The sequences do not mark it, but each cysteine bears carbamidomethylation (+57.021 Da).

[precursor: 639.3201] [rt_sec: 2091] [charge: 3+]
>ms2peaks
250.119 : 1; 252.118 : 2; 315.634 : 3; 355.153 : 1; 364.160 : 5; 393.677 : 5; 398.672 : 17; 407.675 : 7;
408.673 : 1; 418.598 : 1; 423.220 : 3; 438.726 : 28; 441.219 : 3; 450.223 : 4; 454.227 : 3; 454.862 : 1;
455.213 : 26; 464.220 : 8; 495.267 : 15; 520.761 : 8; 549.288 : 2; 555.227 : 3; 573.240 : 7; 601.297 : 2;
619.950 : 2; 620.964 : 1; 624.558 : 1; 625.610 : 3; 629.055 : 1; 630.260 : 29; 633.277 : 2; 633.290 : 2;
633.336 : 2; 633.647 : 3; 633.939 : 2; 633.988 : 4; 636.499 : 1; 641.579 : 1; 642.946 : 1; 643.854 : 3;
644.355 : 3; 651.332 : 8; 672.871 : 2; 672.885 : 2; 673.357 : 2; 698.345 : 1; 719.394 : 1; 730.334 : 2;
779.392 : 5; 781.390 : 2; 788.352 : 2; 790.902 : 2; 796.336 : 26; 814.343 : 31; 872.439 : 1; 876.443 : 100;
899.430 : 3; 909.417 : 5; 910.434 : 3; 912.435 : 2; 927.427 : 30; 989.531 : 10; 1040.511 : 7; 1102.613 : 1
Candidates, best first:
  HNYSAGPSILPQEVFEK (99%)
Modifications: none
Backbone bonds with an ion: 9 of 16
Measured neutral mass: 1914.938 Da
Stretches of unproven order: H1-A5, E13-V14, F15-K17
Peak labels:
315.634 → b6²⁺
355.153 → b7-H2O²⁺
364.160 → b7²⁺
398.672 → b8-H2O²⁺
407.675 → b8²⁺
423.220 → y3
438.726 → y7²⁺
454.227 → PQEV internal
455.213 → b9-H2O²⁺
464.220 → b9²⁺
495.267 → y8²⁺
520.761 → b10²⁺
555.227 → b5-H2O
573.240 → b5
601.297 → PQEVF internal
630.260 → b6
633.647 → p-NH3³⁺
643.854 → y11²⁺
644.355 → y11²⁺ 13C
651.332 → y5
730.334 → PQEVFE internal
779.392 → y6
796.336 → b8-H2O
814.343 → b8
876.443 → y7
899.430 → a9
909.417 → b9-H2O
927.427 → b9
989.531 → y8
1040.511 → b10
1102.613 → y9

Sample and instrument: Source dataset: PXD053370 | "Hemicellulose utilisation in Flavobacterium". Sample: Flavobacterium sp. F52. Digested with trypsin. Tandem mass spectra were obtained on Orbitrap Fusion.